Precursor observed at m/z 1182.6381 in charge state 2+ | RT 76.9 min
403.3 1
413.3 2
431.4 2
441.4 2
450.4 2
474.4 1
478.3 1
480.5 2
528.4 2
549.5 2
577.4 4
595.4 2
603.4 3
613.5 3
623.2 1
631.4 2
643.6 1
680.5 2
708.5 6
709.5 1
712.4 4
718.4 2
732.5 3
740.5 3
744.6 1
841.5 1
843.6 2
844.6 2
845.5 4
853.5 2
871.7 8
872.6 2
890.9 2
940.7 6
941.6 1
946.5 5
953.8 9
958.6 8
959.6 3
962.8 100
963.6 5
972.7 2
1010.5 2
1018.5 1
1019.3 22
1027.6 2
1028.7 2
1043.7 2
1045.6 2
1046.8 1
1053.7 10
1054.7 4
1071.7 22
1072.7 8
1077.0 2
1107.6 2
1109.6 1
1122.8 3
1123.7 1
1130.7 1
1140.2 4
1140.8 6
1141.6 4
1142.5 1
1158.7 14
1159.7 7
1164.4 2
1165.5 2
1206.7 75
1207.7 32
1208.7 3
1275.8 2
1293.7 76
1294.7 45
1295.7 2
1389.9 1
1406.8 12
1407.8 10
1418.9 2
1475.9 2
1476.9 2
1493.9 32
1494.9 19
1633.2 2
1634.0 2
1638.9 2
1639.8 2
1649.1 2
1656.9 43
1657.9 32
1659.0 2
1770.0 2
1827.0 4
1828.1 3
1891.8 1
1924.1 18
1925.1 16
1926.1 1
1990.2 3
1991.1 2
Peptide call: IVDLPGIYSLSPYTLEEVVTR
P(correct): 0.99
Next best: -
Mods: none
Elemental formula: C109H174N24O34
Calculated mass: 2363.2624 Da
Mass error: -0.3 ppm
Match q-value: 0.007
Annotation: {"474.4": "y4+", "603.4": "y5+ +E", "732.5": "y6+ +E", "845.5": "y7+ +L", "946.5": "y8+ +T", "1206.7": "y10+ +PY", "1293.7": "y11+ +S", "1406.8": "y12+ +L", "1493.9": "y13+ +S", "1656.9": "y14+ +Y", "1827.0": "y16+ +GI", "1924.1": "y17+ +P", "962.8": "y17++", "1019.3": "y18++ +L", "708.5": "b7+", "871.7": "b8+ +Y", "958.6": "b9+ +S", "1071.7": "b10+ +L", "1158.7": "b11+ +S", "1990.2": "b18+", "953.8": "y17-H2O++", "577.4": "b6-H2O+", "940.7": "b9-H2O+", "1053.7": "b10-H2O+", "1140.8": "b11-H2O+", "709.5": "b7+ 13C", "872.6": "b8+ 13C", "941.6": "b9-H2O+ 13C", "959.6": "b9+ 13C", "1072.7": "b10+ 13C", "1141.6": "b11-H2O+ 13C", "1159.7": "b11+ 13C", "1207.7": "y10+ 13C", "1294.7": "y11+ 13C", "1407.8": "y12+ 13C", "1494.9": "y13+ 13C", "1657.9": "y14+ 13C", "1828.1": "y16+ 13C", "1925.1": "y17+ 13C", "1991.1": "b18+ 13C"}

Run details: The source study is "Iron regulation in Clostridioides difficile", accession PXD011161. The biological source of the sample is Clostridioides difficile 050-P50-2011. Sample details: material: cells (cytoplasmic proteome); genotype: wild type; treatment: low iron; dose: 0.2 µM iron; time: exponential growth phase; medium: Clostridium difficile minimal medium (CDMM). Proteins were cut into peptides with trypsin. Setup: LTQ Orbitrap Elite, CID. Expect fragment mass errors of up to 0.5 m/z.